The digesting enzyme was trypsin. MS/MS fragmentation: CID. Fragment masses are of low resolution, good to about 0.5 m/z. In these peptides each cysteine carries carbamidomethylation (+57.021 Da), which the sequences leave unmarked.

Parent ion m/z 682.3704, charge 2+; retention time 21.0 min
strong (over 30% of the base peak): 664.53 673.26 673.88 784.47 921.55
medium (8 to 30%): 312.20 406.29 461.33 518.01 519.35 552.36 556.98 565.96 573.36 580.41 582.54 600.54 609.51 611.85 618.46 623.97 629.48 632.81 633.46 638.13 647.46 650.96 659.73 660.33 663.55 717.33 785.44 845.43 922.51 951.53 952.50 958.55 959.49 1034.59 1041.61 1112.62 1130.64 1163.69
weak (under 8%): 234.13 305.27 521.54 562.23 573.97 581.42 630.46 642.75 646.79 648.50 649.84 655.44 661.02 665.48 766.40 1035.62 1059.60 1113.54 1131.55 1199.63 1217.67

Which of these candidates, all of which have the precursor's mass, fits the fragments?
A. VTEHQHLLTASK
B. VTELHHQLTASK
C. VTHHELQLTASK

B, i.e. VTELHHQLTASK.

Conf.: firm
Peak labels:
y2	234.13
y3	305.27
b3-H2O	312.20
y4	406.29
y8^2	461.33
y9^2	518.01
y5	519.35
a5	552.36
b5-H2O	562.23
b10^2	565.96
b5	580.41
b5 13C	581.42
y10^2	582.54
b11^2	609.51
y11-H2O^2	623.97
y11^2	632.81
y6	647.46
y6 13C	648.50
precursor-H2O^2	673.26
b6	717.33
y7-H2O	766.40
y7	784.47
y7 13C	785.44
b7	845.43
y8	921.55
y8 13C	922.51
b8	958.55
b8 13C	959.49
y9	1034.59
y9 13C	1035.62
b9-H2O	1041.61
b9	1059.60
b10-H2O	1112.62
b10	1130.64
b10 13C	1131.55
y10	1163.69
b11-H2O	1199.63
b11	1217.67